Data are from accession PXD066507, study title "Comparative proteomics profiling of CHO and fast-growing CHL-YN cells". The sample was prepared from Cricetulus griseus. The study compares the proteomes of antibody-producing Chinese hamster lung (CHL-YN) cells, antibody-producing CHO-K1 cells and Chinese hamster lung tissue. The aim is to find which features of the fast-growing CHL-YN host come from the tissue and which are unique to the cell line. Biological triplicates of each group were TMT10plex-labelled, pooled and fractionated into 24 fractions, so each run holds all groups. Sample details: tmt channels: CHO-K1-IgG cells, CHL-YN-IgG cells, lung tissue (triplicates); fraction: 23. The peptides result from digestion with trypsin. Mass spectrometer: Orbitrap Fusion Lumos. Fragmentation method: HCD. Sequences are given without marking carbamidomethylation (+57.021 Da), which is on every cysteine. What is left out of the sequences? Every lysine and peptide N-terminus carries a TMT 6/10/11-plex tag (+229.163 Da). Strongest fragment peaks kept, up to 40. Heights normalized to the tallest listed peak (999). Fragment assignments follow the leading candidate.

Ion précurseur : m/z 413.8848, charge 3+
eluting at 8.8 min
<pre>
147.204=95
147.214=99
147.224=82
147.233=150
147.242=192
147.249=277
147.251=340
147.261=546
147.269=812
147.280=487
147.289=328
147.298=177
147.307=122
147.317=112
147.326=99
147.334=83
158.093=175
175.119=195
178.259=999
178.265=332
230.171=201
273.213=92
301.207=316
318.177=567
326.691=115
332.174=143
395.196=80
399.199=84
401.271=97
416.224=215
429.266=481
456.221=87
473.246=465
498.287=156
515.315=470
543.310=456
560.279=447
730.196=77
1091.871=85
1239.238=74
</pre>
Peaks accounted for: [(158.093, "y1-NH3"), (175.119, "y1"), (230.171, "intact tag"), (273.213, "a1"), (301.207, "b1"), (332.174, "b4-NH3^2+"), (399.199, "y4-NH3"), (401.271, "a2"), (416.224, "y4"), (429.266, "b2"), (456.221, "y5-NH3"), (473.246, "y5"), (515.315, "a3"), (543.310, "b3"), (560.279, "y6")]
Possible peptides:
1. AQNHSGPSGR | 0.99
Modifications: only the fixed ones
Elemental formula: C47[13C]4H83N18[15N]O17
Calculated monoisotopic mass: 1238.6319 Da
Error: +0.6 ppm
Share of listed intensity explained: 38%
Cleavages seen: 7 of 9
Measured neutral mass: 1238.633 Da
Residues the ladder does not order: P7-G9